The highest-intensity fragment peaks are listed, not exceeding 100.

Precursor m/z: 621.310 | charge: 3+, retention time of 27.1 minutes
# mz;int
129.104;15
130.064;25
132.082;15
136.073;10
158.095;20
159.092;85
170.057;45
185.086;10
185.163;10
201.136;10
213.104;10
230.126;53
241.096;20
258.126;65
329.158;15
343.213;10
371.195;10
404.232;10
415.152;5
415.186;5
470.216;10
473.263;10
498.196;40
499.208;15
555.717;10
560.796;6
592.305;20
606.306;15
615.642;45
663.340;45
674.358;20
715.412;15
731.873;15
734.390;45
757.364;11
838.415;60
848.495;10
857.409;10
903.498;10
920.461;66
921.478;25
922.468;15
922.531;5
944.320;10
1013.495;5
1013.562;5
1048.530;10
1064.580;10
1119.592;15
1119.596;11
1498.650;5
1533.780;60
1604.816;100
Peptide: WAAADIDAKWAATSWAK
Chance of being right: 0.99
Mods: none
Chemical formula: C87H124N22O24
Calculated mass: 1860.9159 Da
Cleavages seen: 11 of 16
Order taken from the database: I6-D7, A8-K9, T13-S14, W15-K17
Ions assigned:
m/z 129.104: y1-H2O+
m/z 159.092: imm(W)
m/z 230.126: a2+
m/z 258.126: b2+
m/z 329.158: b3+
m/z 371.195: internal AADI
m/z 404.232: y3+
m/z 415.186: internal ADID
m/z 592.305: y5+
m/z 615.642: precursor-NH3+++
m/z 663.340: y6+
m/z 674.358: y12++
m/z 731.873: y13++
m/z 734.390: y7+
m/z 838.415: y16++
m/z 920.461: y8+
m/z 1119.596: y10+
m/z 1533.780: y14+
m/z 1604.816: y15+

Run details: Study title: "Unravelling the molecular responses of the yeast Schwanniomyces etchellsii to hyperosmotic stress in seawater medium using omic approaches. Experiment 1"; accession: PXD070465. Sample conditions: organism: Schwanniomyces etchellsii; strain: CECT 11406; material: yeast cells. The enzyme used for digestion was trypsin. Run on TripleTOF 6600+.